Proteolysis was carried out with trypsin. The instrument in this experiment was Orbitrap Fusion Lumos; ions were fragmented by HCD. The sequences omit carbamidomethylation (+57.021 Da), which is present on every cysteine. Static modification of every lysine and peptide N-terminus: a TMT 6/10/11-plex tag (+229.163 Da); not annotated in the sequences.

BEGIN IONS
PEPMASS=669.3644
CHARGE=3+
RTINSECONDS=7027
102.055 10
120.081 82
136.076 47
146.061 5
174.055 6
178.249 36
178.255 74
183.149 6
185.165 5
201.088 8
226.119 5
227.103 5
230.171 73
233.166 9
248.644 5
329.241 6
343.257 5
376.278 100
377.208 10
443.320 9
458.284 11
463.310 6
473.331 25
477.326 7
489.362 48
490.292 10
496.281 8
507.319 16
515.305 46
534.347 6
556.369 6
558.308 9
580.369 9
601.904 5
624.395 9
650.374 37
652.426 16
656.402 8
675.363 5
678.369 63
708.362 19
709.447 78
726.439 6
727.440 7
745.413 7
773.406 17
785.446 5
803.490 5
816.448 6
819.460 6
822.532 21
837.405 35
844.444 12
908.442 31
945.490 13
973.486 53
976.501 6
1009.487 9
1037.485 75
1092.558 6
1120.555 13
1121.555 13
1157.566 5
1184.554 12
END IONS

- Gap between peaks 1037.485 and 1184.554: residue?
  The spacing comes out at 147.069. That corresponds to phenylalanine (F), residue mass 147.068.

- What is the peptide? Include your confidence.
  #1 M[+15.9949]IW[+31.9898]EAEFLGYLK: probable

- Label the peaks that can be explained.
  102.055 → imm(E)
120.081 → imm(F)
136.076 → imm(Y)
201.088 → EA internal
230.171 → cleaved tag
376.278 → y1
377.208 → b1
489.362 → y2
490.292 → b2
652.426 → y3
708.362 → b3
709.447 → y4
773.406 → b4-CH4SO
822.532 → y5
837.405 → b4
844.444 → b5-CH4SO
908.442 → b5
973.486 → b6-CH4SO
1009.487 → a6
1037.485 → b6
1120.555 → b7-CH4SO
1121.555 → b7-CH4SO iso1
1184.554 → b7

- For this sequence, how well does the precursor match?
  With a calculated m/z of 669.3618, the error comes to +3.9 ppm.